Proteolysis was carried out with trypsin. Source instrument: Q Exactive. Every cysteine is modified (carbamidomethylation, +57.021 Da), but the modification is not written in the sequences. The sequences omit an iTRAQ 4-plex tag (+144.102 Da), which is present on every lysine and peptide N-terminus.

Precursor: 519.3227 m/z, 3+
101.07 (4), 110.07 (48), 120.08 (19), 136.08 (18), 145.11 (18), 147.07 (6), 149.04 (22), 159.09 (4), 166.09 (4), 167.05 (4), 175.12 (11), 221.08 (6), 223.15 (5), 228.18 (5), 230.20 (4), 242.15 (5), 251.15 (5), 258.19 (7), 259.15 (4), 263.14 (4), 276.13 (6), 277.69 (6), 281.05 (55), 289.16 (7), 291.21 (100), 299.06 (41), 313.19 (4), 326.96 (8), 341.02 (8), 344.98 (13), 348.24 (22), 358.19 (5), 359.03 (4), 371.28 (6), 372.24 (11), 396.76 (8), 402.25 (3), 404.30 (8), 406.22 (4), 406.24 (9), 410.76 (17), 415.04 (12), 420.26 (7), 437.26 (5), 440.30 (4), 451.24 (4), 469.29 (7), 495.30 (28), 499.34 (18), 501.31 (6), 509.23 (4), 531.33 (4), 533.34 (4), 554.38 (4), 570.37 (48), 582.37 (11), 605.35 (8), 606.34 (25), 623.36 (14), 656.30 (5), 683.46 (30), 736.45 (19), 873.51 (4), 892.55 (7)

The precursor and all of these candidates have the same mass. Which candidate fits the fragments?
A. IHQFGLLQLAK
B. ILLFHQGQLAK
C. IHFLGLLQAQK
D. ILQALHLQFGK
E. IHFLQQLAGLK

Best fit: D
Matched b and y fragment ions: 2 for A, 3 for B, 2 for C, 14 for D and 3 for E.

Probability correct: 0.99
Explained peaks: imm. Q at 101.07, imm. H at 110.07, imm. F at 120.08, cleaved tag at 145.11, internal LH-CO at 223.15, a1 at 230.20, internal LQ at 242.15, internal LH at 251.15, b1 at 258.19, internal QF at 276.13, y1 at 291.21, internal LQA at 313.19, y2 at 348.24, b2 at 371.28, b6-NH3 2+ at 402.25, b6 2+ at 410.76, y6 2+ at 437.26, y3 at 495.30, b3 at 499.34, b8 2+ at 531.33, b4 at 570.37, y4-H2O at 605.35, y4-NH3 at 606.34, y4 at 623.36, b5 at 683.46, y5 at 736.45, y6 at 873.51